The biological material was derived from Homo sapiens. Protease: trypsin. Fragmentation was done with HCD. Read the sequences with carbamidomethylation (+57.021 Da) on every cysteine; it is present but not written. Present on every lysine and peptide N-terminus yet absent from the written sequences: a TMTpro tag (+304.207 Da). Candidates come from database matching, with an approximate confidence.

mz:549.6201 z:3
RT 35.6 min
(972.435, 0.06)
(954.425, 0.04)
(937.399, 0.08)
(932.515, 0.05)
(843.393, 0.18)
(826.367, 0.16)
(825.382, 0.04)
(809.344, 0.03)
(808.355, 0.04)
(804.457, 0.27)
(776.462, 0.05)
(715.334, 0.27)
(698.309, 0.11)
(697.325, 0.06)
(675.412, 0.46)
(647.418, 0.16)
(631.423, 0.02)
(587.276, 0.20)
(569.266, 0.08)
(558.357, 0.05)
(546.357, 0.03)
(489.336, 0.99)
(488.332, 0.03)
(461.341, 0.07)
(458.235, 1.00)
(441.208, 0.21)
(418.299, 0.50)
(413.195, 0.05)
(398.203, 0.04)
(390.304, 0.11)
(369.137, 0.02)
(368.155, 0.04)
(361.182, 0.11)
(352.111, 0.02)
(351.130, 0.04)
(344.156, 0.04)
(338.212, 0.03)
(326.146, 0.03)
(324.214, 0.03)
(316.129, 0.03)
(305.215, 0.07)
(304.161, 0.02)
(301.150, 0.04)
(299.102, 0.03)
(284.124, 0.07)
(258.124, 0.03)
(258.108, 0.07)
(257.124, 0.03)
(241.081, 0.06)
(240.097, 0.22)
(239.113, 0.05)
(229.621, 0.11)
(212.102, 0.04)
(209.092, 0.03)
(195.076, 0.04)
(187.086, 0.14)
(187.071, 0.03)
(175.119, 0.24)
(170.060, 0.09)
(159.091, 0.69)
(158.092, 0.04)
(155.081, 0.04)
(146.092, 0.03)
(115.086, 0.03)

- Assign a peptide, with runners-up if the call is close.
  LAWEQQEPGER - 99%

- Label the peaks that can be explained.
  155.081	int PG
158.092	y1-NH3+
159.091	W immonium
175.119	y1+
187.071	int GE
229.621	y4++
240.097	int EQ-H2O
257.124	int QQ
258.108	int EQ
258.124	int AW
284.124	int EPG
304.161	y2+
305.215	whole tag
316.129	int WE
344.156	y3-NH3+
361.182	y3+
390.304	a1+
413.195	y7-H2O++
418.299	b1+
441.208	y4-NH3+
458.235	y4+
461.341	a2+
489.336	b2+
569.266	y5-H2O+
587.276	y5+
647.418	a3+
675.412	b3+
697.325	y6-H2O+
698.309	y6-NH3+
715.334	y6+
776.462	a4+
804.457	b4+
825.382	y7-H2O+
826.367	y7-NH3+
843.393	y7+
932.515	b5+
954.425	y8-H2O+
972.435	y8+

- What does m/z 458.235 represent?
  That peak, m/z 458.235, is y4+: the last 4 residues (PGER), charge 1+.

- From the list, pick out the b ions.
  b1, b2, b3, b4 and b5.

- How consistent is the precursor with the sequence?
  Referenced to the computed m/z of 549.6201, the error is 0.0 ppm.

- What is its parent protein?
  Ribosome biogenesis protein BOP1 (BOP1, Q14137), residues 328 to 338.